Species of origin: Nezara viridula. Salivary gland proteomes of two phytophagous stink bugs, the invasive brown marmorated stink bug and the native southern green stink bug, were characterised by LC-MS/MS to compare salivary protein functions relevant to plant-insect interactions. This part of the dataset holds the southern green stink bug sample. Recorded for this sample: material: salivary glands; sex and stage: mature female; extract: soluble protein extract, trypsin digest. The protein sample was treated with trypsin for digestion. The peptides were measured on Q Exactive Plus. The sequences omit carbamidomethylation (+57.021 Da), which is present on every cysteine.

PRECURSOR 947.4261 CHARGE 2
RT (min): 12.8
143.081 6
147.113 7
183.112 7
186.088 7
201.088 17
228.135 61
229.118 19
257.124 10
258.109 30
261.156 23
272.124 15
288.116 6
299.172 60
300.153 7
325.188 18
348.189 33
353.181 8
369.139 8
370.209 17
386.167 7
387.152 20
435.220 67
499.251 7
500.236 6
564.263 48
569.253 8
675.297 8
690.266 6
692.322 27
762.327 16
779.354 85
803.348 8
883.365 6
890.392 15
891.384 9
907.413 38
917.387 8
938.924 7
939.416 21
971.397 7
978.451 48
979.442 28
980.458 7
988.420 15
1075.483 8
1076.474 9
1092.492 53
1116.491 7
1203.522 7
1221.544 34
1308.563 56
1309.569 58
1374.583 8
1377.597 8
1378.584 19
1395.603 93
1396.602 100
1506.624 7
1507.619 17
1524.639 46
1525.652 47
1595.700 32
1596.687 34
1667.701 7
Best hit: LNAAESSENAQSQESSNK - 0.99
Elemental formula: C73H120N24O35
Theoretical neutral mass: 1892.8348 Da
Precursor mass error: +1.5 ppm
Cleavages seen: 16 of 17
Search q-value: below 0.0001
Order taken from the database: L1-N2
Explained peaks: {"AA internal": 143.081, "y1": 147.113, "NA internal": 186.088, "AE internal": 201.088, "b2": 228.135, "NAA internal": 257.124, "QE internal": 258.109, "y2": 261.156, "AAE internal": 272.124, "b3": 299.172, "y3": 348.189, "b4-NH3": 353.181, "b4": 370.209, "NAAE internal": 386.167, "y4": 435.220, "b5": 499.251, "y5": 564.263, "b6-NH3": 569.253, "y6-NH3": 675.297, "y6": 692.322, "y7-NH3": 762.327, "y7": 779.354, "y8-NH3": 890.392, "y8": 907.413, "y9": 978.451, "y10": 1092.492, "y11-H2O": 1203.522, "y11": 1221.544, "y12": 1308.563, "y12 isotope": 1309.569, "y13-H2O": 1377.597, "y13-NH3": 1378.584, "y13": 1395.603, "y13 isotope": 1396.602, "y14-H2O": 1506.624, "y14-NH3": 1507.619, "y14": 1524.639, "y14 isotope": 1525.652}